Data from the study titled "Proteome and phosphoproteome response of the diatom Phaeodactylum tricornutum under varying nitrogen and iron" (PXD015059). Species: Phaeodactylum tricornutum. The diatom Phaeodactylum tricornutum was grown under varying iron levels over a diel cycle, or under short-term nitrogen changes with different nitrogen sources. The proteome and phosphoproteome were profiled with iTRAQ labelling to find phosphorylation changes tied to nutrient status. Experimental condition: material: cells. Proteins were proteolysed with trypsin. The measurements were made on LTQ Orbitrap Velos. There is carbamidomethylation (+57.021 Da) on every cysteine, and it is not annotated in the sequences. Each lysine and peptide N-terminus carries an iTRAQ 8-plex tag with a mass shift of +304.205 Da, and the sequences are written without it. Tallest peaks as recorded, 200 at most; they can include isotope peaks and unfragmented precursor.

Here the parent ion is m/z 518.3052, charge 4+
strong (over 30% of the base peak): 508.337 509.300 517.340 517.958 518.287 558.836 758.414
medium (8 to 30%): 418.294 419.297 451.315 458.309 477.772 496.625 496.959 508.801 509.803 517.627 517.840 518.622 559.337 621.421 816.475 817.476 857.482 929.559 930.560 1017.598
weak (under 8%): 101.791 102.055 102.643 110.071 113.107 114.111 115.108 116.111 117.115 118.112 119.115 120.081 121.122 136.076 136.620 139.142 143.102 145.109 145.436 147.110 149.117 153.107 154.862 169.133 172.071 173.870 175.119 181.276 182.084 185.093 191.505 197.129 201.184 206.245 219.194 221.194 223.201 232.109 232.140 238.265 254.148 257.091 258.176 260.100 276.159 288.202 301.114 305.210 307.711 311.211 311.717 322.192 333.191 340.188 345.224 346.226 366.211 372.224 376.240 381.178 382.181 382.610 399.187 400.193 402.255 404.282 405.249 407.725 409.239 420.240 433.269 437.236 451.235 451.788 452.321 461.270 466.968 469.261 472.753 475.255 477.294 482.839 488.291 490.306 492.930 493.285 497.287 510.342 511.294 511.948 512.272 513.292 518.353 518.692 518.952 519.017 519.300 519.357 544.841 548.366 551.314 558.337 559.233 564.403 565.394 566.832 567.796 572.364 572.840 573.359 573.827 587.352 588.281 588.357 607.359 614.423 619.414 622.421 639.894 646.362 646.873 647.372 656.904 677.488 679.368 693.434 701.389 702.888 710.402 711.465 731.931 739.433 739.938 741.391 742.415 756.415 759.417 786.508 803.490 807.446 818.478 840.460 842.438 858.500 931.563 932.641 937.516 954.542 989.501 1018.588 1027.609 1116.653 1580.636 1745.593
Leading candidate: RTGAIVDVPVGNELLGR (99%)
Modified residues: only the fixed ones | Monoisotopic mass: 2069.1900 Da | Precursor error: +0.8 ppm | Share of listed intensity explained: 38% | Measured neutral mass: 2069.192 Da | Order taken from the database: R1-I5
Fragment ions:
175.119	y1+ +R
232.140	y2+ +G
345.224	y3+ +L
458.309	y4+ +L
587.352	y5+ +E
701.389	y6+ +N
758.414	y7+ +G
857.482	y8+ +V
954.542	y9+ +P
477.772	y9++
803.490	b5+
402.255	b5++
451.788	b6++ +V
1017.598	b7+ +D
509.300	b7++
1116.653	b8+ +V
558.836	b8++
607.359	b9++ +P
656.904	b10++ +V
741.391	y7-NH3+
840.460	y8-NH3+
420.240	y8-H2O++
937.516	y9-NH3+
469.261	y9-NH3++
169.133	int(VP-CO)
172.071	int(GN)
197.129	int(VP)
254.148	int(PVG)
301.114	int(GNE)
102.055	E immonium
305.210	intact tag
113.107	tag reporter
114.111	tag reporter
115.108	tag reporter
116.111	tag reporter
117.115	tag reporter
118.112	tag reporter
119.115	tag reporter
121.122	tag reporter
346.226	y3+ iso1
509.803	b7++ iso1
559.337	b8++ iso1
588.357	y5+ iso1
759.417	y7+ iso1